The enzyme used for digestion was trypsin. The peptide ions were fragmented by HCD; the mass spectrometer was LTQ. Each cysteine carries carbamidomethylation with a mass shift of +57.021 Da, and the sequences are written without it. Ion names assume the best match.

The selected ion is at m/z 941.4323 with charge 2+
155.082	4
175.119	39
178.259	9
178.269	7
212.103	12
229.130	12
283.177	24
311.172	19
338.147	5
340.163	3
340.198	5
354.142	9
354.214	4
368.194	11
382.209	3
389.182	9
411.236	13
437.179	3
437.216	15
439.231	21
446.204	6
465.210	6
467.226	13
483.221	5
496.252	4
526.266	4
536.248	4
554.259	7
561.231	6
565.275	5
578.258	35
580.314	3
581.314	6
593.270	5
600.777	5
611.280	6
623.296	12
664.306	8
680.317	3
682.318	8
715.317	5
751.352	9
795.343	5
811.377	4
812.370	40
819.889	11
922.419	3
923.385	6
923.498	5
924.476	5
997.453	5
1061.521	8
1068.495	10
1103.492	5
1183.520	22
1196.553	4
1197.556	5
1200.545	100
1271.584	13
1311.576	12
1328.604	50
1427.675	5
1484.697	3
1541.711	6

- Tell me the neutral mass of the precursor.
  That works out to 1880.850 Da: (m/z − 1.00728) × 2.

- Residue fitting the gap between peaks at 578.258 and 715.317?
  They sit 137.059 apart, and that matches histidine (H) (residue mass 137.059).

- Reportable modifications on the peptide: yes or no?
  No.

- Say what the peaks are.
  {"y6": 578.258, "y7 +H": 715.317, "y8 +P": 812.370, "y10 +YQ": 1103.492, "y11 +P": 1200.545, "y11^2": 600.777, "y12 +A": 1271.584, "y13 +G": 1328.604, "y14 +V": 1427.675, "y15 +G": 1484.697, "y16 +G": 1541.711, "y17^2 +P": 819.889, "b7": 554.259, "b8 +G": 611.280, "b9 +A": 682.318, "y6-NH3": 561.231, "y8-NH3": 795.343, "y11-NH3": 1183.520, "y13-NH3": 1311.576, "y17-NH3^2": 811.377, "b6-H2O": 437.179, "b7-H2O": 536.248, "b8-H2O": 593.270, "b9-H2O": 664.306, "a7": 526.266, "internal PG": 155.082, "internal PGG": 212.103, "internal PGGV": 311.172, "internal PGGVG": 368.194, "internal PYQ": 389.182, "internal PGGVGA": 439.231, "internal PGGYA": 446.204, "internal PYQPH": 623.296}

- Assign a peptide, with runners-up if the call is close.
  #1 GDAPGGVGAPYQPHPGGYAN	99%

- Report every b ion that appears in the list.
  b7, b8 and b9.